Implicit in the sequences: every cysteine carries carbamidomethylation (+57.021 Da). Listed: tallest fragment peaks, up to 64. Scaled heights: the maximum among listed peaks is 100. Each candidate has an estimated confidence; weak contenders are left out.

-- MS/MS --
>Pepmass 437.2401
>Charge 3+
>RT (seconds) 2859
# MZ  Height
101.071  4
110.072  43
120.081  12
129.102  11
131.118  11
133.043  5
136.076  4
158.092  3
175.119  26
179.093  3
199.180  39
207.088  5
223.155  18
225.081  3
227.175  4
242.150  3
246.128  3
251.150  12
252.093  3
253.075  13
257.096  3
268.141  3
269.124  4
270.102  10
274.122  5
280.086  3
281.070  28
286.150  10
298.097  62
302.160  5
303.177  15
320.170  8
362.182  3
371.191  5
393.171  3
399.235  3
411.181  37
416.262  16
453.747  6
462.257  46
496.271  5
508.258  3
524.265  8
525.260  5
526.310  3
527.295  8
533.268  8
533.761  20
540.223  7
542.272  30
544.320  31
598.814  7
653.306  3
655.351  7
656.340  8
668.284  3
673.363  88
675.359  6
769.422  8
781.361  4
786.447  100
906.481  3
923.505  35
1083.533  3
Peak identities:
- y1 +R, 175.119
- y2 +Q, 303.177
- y3 +I, 416.262
- y4 +Q, 544.320
- y5 +E, 673.363
- y6 +I, 786.447
- y7 +H, 923.505
- y7^2+, 462.257
- y8 +C, 1083.533
- y8^2+, 542.272
- y9^2+ +I, 598.814
- b2 +II, 227.175
- b4 +CH, 524.265
- y1-NH3, 158.092
- y2-NH3, 286.150
- y3-NH3, 399.235
- y4-H2O, 526.310
- y4-NH3, 527.295
- y5-H2O, 655.351
- y5-NH3, 656.340
- y6-NH3, 769.422
- y7-NH3, 906.481
- y7-NH3^2+, 453.747
- y8-H2O^2+, 533.268
- y8-NH3^2+, 533.761
- a2, 199.180
- a4, 496.271
- internal-HI-CO, 223.155
- internal-QI, 242.150
- internal-IC-CO, 246.128
- internal-HI, 251.150
- internal-CH-CO, 270.102
- internal-IC, 274.122
- internal-CH, 298.097
- internal-IEQ, 371.191
- internal-ICH, 411.181
- internal-CHIE, 540.223
- Q immonium, 101.071
- H immonium, 110.072
- C(cam) immonium, 133.043
Putative IDs: {"IICHIEQIQR": "99%"}
Molecular formula: C56H96N18O16S
Theoretical neutral mass: 1308.6972 Da
Mass error: +0.9 ppm
Bonds covered: 9 of 9
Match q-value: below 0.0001
Measured neutral mass: 1308.698 Da
Stretches of unproven order: none

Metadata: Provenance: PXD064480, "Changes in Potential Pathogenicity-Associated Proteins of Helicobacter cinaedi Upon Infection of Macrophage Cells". Organism(s): Helicobacter cinaedi CCUG 18818 = ATCC BAA-847. Proteome of Helicobacter cinaedi strain BAA-847 was profiled under standard culture conditions and after 24 h infection of M1-type macrophages derived from donor blood, to find proteins linked to pathogenicity and foam cell formation. Sample details: strain: ATCC BAA-847. Digestion of the proteins employed trypsin. What were the spectra measured on? Q Exactive HF.